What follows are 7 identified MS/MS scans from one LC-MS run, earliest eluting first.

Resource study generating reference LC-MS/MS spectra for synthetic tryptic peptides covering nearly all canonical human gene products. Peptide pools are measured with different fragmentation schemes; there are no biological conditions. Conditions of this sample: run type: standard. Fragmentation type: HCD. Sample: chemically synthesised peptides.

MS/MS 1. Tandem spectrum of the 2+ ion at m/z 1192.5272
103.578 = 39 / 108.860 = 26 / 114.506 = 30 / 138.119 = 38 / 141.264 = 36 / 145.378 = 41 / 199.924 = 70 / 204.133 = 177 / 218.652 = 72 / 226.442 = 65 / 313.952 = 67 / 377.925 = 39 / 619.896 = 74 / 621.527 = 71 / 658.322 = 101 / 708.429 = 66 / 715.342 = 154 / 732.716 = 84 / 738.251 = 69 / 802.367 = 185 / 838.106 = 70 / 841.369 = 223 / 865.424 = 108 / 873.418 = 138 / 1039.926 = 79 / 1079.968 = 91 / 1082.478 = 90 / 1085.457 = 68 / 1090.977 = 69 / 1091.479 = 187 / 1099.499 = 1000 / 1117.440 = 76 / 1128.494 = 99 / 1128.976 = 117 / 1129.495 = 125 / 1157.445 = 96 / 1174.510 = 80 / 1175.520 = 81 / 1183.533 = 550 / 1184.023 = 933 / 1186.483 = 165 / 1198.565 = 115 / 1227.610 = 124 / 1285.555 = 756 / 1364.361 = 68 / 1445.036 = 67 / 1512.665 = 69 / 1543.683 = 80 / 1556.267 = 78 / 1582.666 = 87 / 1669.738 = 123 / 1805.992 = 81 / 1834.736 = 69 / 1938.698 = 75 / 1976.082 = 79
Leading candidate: KPAEEGNDSEEVPEASGPQNDGK
Posterior probability: 90%
Other possibilities: none found
Monoisotopic mass: 2383.0412 Da; Error: -0.5 ppm; Share of listed intensity explained: 66%
Annotation: 1099.499: y11, 1184.023: precursor-NH3²⁺, 1285.555: b12, 1183.533: precursor-H2O²⁺, 841.369: b8, 802.367: y8, 204.133: y2, 1186.483: b11, 715.342: y7, 873.418: y9, 1669.738: b16, 1198.565: y12, 658.322: y6, 1128.494: y22²⁺, 1079.968: y21²⁺, 1082.478: y11-NH3, 1582.666: b15, 1543.683: y15, 1090.977: b21²⁺

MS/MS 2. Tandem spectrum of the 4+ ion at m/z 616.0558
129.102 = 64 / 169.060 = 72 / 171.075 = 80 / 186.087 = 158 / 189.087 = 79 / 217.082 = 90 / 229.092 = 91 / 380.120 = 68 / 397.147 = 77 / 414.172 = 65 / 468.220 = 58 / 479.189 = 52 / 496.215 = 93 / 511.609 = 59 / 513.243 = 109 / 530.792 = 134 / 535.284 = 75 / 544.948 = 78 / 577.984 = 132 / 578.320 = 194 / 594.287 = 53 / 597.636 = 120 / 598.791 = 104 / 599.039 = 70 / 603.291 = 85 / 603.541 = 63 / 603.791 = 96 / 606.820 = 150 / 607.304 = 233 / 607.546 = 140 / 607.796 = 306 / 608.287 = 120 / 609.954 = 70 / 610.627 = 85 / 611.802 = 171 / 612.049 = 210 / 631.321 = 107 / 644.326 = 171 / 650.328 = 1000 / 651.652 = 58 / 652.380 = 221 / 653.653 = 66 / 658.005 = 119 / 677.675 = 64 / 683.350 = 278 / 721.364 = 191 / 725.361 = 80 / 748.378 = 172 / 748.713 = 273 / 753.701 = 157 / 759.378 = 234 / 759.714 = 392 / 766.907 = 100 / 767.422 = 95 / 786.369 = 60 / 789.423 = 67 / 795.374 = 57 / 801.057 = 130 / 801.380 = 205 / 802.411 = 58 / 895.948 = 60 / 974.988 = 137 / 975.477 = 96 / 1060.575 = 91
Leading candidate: ANNNVGTGTC[Carbamidomethyl]DKVNNIHPAVHTK
Posterior probability: 90%
Other possibilities: none found
Monoisotopic mass: 2460.1928 Da; Error: +0.5 ppm; Share of listed intensity explained: 44%
Annotation: 650.328: y18³⁺, 759.714: y21³⁺ M+1, 683.350: y19³⁺, 759.378: y21³⁺, 652.380: y6, 612.049: precursor-NH3⁴⁺ M+1, 721.364: y20³⁺, 611.802: precursor-NH3⁴⁺, 186.087: b2, 974.988: y18²⁺, 597.636: y16³⁺, 513.243: b5, 631.321: y17³⁺, 496.215: b5-NH3, 544.948: y14³⁺, 397.147: b4-NH3, 169.060: b2-NH3, 414.172: b4, 129.102: y1-H2O, 895.948: y16²⁺

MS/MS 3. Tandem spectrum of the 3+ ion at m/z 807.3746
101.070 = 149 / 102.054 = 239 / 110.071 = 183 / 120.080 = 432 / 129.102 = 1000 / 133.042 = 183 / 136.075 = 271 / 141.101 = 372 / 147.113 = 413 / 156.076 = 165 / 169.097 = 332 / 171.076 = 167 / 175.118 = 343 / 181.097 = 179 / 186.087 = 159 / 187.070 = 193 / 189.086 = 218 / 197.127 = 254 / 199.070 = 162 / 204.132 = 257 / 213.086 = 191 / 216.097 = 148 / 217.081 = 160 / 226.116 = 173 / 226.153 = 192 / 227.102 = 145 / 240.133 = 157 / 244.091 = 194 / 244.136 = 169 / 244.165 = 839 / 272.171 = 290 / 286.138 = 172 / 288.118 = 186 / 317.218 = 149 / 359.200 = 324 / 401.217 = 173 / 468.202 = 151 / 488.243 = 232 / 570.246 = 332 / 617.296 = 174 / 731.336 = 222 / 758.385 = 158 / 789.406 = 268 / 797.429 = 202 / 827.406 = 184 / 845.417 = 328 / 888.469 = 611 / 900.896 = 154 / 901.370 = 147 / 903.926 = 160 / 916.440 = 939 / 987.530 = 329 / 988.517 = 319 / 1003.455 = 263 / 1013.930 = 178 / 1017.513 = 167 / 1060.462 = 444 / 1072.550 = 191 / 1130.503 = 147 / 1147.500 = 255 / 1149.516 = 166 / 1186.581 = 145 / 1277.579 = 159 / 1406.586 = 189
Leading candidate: LREVMESAVGNSSGSGQNEESPR
Posterior probability: 99%
Other possibilities: none found
Monoisotopic mass: 2419.1034 Da; Error: -0.6 ppm; Share of listed intensity explained: 31%
Annotation: 916.440: b8, 1060.462: y10, 175.118: y1, 845.417: b7, 359.200: y3, 272.171: y2, 1003.455: y9, 1147.500: y11, 102.054: imm(E), 488.243: y4, 731.336: y6, 1072.550: b10, 288.118: int ESA, 827.406: b7-H2O, 617.296: y5, 758.385: b6, 101.070: imm(Q), 1186.581: b11

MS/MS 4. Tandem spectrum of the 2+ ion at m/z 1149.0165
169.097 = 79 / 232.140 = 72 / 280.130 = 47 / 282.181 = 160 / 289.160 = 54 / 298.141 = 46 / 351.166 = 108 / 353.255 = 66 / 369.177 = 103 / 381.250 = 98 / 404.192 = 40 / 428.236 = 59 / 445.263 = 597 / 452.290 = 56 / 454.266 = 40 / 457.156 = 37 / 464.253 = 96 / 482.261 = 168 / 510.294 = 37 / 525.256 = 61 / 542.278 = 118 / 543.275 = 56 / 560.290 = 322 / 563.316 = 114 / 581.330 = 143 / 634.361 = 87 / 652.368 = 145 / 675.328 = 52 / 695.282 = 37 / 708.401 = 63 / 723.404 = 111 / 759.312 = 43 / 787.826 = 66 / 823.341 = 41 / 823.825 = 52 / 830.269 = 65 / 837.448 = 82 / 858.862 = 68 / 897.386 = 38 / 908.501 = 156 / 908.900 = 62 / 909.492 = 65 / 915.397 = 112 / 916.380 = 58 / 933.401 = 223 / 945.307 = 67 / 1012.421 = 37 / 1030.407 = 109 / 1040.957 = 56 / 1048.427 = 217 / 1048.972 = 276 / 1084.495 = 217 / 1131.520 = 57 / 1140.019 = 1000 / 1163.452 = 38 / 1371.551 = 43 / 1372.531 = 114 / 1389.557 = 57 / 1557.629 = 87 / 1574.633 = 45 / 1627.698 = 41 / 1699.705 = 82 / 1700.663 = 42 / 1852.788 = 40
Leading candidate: EAPALVAAGGAPEDDEEDDGRGR
Posterior probability: 99%
Other possibilities: none found
Monoisotopic mass: 2296.0204 Da; Error: -0.8 ppm; Share of listed intensity explained: 84%
Annotation: 1140.019: precursor-H2O²⁺, 445.263: y4, 560.290: y5, 1048.972: y21²⁺, 933.401: y8, 1048.427: y9, 1084.495: y22²⁺, 482.261: b5, 282.181: int PAL, 652.368: b7, 581.330: b6, 542.278: y5-H2O, 1372.531: y12-NH3, 563.316: b6-H2O, 915.397: y8-H2O, 723.404: b8, 1030.407: y9-H2O, 351.166: b4-H2O, 369.177: b4, 381.250: int PALV, 464.253: b5-H2O, 1557.629: y15-NH3, 634.361: b7-H2O, 837.448: b10, 1699.705: y17-NH3, 169.097: int AP, 232.140: y2, 858.862: y17²⁺, 787.826: y15²⁺, 428.236: y4-NH3, 916.380: y8-NH3, 1389.557: y12, 452.290: int PALVA, 675.328: y6, 280.130: b3-H2O, 298.141: b3, 1574.633: y15, 759.312: y14²⁺, 1371.551: y12-H2O, 823.341: y16²⁺, 1852.788: b19, 454.266: a5, 1163.452: y10, 695.282: y12²⁺, 457.156: int PEDD

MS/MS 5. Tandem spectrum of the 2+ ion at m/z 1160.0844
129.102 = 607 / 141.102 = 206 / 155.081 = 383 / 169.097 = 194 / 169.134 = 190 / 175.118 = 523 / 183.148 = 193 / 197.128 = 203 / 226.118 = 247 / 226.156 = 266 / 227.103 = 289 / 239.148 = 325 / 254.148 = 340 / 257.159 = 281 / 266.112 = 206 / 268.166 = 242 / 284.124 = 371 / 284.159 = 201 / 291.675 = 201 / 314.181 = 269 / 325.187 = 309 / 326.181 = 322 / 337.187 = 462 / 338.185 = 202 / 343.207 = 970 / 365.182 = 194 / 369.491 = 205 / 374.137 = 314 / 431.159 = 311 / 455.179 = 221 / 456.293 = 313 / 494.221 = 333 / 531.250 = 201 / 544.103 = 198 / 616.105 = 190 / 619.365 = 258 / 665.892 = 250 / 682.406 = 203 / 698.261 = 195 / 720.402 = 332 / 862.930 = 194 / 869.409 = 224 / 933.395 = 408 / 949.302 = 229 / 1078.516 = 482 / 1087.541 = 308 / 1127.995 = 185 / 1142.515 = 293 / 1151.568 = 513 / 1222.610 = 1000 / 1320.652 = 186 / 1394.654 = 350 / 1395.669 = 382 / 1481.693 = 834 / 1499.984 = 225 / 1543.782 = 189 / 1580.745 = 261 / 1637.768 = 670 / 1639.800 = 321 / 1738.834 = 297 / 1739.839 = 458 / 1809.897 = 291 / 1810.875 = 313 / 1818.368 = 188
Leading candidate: KQGPVATGVSGDASTNETYLPAR
Posterior probability: 99%
Other possibilities: none found
Monoisotopic mass: 2318.1503 Da; Error: +1.7 ppm; Share of listed intensity explained: 48%
Annotation: 1222.610: y11, 343.207: y3, 1481.693: y14, 1637.768: y16, 175.118: y1, 1151.568: y10, 1739.839: y17 M+1, 1395.669: y13 M+1, 1394.654: y13, 254.148: int GPV, 720.402: y6, 239.148: b2-H2O, 326.181: y3-NH3, 456.293: y4, 325.187: int GPVA, 1087.541: y22-NH3²⁺, 1738.834: y17, 1809.897: y18, 257.159: b2, 314.181: b3, 1580.745: y15, 619.365: y5, 268.166: int PVA

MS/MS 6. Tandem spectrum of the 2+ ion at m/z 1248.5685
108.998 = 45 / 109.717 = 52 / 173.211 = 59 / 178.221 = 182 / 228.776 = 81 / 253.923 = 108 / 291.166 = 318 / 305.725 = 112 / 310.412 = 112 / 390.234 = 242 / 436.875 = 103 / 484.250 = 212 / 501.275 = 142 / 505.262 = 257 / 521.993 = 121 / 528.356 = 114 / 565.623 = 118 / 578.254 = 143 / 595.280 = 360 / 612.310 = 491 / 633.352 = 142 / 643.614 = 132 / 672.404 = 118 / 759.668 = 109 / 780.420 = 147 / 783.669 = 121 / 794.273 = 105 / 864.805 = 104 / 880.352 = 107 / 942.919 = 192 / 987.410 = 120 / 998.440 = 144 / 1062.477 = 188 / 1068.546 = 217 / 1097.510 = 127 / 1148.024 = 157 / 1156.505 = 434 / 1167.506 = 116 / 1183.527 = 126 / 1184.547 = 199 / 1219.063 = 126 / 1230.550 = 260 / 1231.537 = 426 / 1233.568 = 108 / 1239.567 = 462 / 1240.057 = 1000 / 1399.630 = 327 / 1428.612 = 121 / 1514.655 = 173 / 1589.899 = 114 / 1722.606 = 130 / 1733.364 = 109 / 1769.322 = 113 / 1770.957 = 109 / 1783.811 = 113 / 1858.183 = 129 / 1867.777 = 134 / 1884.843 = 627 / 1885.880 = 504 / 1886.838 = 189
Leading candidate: ALGNQQPSWDSEDSSNFKDVGSK
Posterior probability: 99%
Other possibilities: none found
Monoisotopic mass: 2495.1201 Da; Error: +1.0 ppm; Share of listed intensity explained: 56%
Annotation: 1240.057: precursor-NH3²⁺, 1884.843: y17, 612.310: b6, 1239.567: precursor-H2O²⁺, 1156.505: y21²⁺, 595.280: b6-NH3, 1399.630: y13, 291.166: y3, 505.262: y5, 390.234: y4, 1068.546: y10, 484.250: b5, 1184.547: b11, 942.919: y17²⁺, 1062.477: y19-NH3²⁺, 1514.655: y14, 780.420: y7, 998.440: y18-NH3²⁺, 633.352: y6, 1867.777: y17-NH3, 1097.510: b10, 1428.612: b13, 1167.506: b11-NH3

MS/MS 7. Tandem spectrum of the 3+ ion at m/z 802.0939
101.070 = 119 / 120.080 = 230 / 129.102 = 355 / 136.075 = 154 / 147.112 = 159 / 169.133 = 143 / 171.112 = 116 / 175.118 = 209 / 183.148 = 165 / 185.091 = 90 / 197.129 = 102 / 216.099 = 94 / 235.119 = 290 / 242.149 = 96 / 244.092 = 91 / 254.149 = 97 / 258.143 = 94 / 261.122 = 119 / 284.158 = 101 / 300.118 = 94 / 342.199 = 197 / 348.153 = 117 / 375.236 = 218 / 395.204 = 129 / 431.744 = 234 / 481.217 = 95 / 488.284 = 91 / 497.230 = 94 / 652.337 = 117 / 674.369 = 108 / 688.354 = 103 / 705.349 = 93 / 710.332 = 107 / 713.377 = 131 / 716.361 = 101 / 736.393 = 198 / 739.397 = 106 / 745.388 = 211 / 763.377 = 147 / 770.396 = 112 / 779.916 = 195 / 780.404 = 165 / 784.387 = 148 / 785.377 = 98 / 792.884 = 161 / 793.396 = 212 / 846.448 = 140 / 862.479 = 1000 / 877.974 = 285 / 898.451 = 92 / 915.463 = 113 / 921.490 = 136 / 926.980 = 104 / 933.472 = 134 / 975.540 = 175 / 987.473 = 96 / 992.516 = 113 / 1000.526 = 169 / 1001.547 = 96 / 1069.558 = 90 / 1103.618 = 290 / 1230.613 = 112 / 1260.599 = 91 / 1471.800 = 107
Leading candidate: GIPHSASPVSPDGVQIPLKEYGR
Posterior probability: 99%
Other possibilities: none found
Monoisotopic mass: 2403.2547 Da; Error: +2.2 ppm; Share of listed intensity explained: 45%
Annotation: 862.479: y7, 1103.618: y9, 877.974: y16²⁺, 431.744: y7²⁺, 745.388: y21³⁺, 175.118: y1, 736.393: y13²⁺, 779.916: y14²⁺, 1000.526: y19²⁺, 136.075: imm(Y), 763.377: b16-NH3²⁺, 846.448: b9, 921.490: y17²⁺, 933.472: b10, 395.204: y3, 101.070: imm(Q), 652.337: y5, 171.112: b2, 915.463: b10-H2O, 1471.800: y13, 284.158: int SPV, 300.118: int SPD, 488.284: y8²⁺